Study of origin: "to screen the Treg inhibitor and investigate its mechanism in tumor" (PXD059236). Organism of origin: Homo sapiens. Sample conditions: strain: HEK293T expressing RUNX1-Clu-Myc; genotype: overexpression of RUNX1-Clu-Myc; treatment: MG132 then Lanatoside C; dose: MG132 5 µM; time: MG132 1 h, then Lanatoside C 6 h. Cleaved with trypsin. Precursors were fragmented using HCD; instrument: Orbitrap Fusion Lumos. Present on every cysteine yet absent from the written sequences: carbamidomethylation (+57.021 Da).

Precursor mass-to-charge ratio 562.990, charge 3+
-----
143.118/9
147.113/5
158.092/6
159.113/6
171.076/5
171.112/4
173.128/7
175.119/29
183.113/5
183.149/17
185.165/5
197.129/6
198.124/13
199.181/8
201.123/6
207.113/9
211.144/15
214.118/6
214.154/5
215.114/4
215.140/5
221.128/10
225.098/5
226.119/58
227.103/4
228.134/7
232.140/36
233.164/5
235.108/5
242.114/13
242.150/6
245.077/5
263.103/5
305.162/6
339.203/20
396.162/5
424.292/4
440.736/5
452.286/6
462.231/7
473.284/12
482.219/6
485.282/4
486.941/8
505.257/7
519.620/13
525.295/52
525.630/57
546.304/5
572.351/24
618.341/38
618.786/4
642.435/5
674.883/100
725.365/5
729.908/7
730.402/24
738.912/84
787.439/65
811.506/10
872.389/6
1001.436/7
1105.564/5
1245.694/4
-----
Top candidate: IPQLLLERYVTEGR
Certainty: very high, 99%
Mods: none; Elemental formula: C76H127N21O22; Calculated mass: 1685.9465 Da; Protein: ATP-dependent RNA helicase DHX30 (DHX30, Q7L2E3); Stretches of unproven order: R8-V10, T11-E12
Fragment assignments: 175.119 y1 | 232.140 y2 | 462.231 y4 | 440.736 y7++ | 505.257 y8++ | 618.341 y10++ | 674.883 y11++ | 738.912 y12++ | 787.439 y13++ | 525.295 y13+++ | 211.144 b2 | 339.203 b3 | 452.286 b4 | 158.092 y1-NH3 | 215.114 y2-NH3 | 1105.564 y9-NH3 | 729.908 y12-H2O++ | 730.402 y12-NH3++ | 183.149 a2 | 424.292 a4 | 173.128 internal VT-CO | 183.113 internal VT-H2O | 198.124 internal PQ-CO | 201.123 internal VT | 214.154 internal QL-CO | 226.119 internal PQ | 242.150 internal QL | 525.630 y13+++ M+1